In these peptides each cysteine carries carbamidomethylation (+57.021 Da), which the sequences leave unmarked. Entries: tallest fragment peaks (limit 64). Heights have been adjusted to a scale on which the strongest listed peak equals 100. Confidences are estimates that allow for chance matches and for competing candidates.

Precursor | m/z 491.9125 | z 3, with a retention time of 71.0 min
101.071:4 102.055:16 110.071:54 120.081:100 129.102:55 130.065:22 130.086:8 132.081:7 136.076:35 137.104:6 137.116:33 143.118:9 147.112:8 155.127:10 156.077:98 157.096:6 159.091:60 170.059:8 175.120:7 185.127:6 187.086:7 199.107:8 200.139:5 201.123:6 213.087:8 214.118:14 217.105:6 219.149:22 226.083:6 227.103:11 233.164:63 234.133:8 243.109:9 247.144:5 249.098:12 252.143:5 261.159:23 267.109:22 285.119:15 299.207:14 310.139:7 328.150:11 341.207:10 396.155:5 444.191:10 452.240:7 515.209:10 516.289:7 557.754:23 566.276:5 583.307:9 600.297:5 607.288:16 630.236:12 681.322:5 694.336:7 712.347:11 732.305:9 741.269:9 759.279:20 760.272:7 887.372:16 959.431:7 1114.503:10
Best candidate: LFVGGIKEDTEEH
Estimated confidence: tentative, 50%
Not ruled out: IFVGGIKEDTEEH (tentative, 50%)
Mass alone cannot separate the I and L versions.
Neutral mass: 1472.716 Da
Marked peaks for the first candidate:
mz,ion
156.08,y1
285.12,y2
515.21,y4
630.24,y5
759.28,y6
887.37,y7
444.19,y7^2
1114.50,y10
557.75,y10^2
607.29,y11^2
261.16,b2
267.11,y2-H2O
396.16,y3-H2O
741.27,y6-H2O
233.16,a2
129.10,int(VG-CO)
157.10,int(VG)
214.12,int(VGG)
219.15,int(FV-CO)
247.14,int(FV)
299.21,int(GIK)
102.06,imm. E
110.07,imm. H
120.08,imm. F

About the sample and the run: Biological source: Homo sapiens. Sample details: material: breast tumour tissue (FFPE) spiked with super-SILAC mix. Acquired with HCD fragmentation.